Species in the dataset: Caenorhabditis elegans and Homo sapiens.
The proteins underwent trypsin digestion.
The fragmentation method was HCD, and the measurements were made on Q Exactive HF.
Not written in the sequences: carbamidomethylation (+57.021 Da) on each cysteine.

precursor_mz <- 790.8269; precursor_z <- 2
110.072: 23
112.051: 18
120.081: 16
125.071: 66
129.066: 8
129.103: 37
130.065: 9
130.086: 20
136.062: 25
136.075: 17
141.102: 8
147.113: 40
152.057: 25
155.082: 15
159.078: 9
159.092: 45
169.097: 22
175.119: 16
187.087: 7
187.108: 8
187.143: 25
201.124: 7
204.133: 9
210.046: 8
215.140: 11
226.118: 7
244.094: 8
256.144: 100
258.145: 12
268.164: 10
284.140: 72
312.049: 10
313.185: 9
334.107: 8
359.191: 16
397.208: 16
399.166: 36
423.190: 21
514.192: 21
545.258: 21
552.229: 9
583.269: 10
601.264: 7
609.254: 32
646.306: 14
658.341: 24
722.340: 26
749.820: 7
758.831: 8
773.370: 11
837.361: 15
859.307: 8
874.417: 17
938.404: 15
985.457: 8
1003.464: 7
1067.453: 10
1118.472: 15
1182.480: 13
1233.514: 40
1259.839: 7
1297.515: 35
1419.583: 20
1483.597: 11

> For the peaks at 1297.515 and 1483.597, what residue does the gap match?
The gap is 186.082, which matches tryptophan (W), residue mass 186.079.

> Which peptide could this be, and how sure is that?
PWDDETDLGEM[Oxidation]EK
How sure: secure

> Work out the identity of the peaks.
129.10 [y1-H2O], 130.09 [y1-NH3], 147.11 [y1], 159.09 [immonium W], 256.14 [a2], 258.15 [y2-H2O], 284.14 [b2], 334.11 [internal-GEM[Oxidation]], 359.19 [y3-CH4SO], 399.17 [b3], 423.19 [y3], 514.19 [b4], 545.26 [y5-CH4SO], 552.23 [y4], 609.25 [y5], 658.34 [y6-CH4SO], 722.34 [y6], 773.37 [y7-CH4SO], 837.36 [y7], 859.31 [b7], 874.42 [y8-CH4SO], 938.40 [y8], 1067.45 [y9], 1182.48 [y10], 1233.51 [y11-CH4SO], 1297.52 [y11], 1419.58 [y12-CH4SO], 1483.60 [y12]

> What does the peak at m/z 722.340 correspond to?
m/z 722.340 is assigned as y6, that is, the last 6 residues (LGEMEK), charge 1+.